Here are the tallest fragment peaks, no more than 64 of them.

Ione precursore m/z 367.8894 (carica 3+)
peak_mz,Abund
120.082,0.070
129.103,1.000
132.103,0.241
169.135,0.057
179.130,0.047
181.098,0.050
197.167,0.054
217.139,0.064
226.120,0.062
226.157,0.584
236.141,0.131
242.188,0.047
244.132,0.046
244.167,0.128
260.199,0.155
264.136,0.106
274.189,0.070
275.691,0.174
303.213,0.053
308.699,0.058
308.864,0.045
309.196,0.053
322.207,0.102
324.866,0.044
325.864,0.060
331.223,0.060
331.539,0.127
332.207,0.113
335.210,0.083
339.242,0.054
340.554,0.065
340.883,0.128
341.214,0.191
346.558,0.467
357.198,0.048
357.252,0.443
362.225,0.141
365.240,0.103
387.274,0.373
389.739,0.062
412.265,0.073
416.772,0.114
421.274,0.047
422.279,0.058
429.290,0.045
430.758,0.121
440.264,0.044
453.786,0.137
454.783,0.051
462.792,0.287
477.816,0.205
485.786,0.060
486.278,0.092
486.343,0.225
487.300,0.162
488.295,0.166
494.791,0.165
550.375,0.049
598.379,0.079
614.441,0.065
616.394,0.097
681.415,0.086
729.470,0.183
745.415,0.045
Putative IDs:
  M(+15.99)PKIKMPKI, probability 0.90
Precursor mass error: +1.2 ppm
Cleavages seen: 8 of 8
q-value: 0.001
Precursor neutral mass: 1100.646 Da
Fragment ions: {"132.103": "y1", "179.130": "y3^2", "181.098": "b2-64", "242.188": "y2-18", "260.199": "y2", "308.699": "y5^2", "309.196": "b3-64", "339.242": "y3-18", "346.558": "p-64^3", "357.198": "internal-KMP", "357.252": "y3", "365.240": "y6^2", "422.279": "b4-64", "429.290": "y7^2", "477.816": "y8^2", "485.786": "b8^2", "486.278": "b4", "488.295": "y4", "550.375": "b5-64", "598.379": "internal-PKIKM", "616.394": "y5", "681.415": "b6-64", "729.470": "y6", "745.415": "b6"}

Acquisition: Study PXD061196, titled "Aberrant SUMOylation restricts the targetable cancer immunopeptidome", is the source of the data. The sample comes from Homo sapiens. Sample details: strain: Karpas-1106P; material: cells (cell line); health: primary mediastinal large B-cell lymphoma; extract: HLA class-I bound peptides (W6/32 immunopurification). The experiment did not involve protease digestion of the sample. Mass spectrometer: Q Exactive. Fragmentation method: HCD.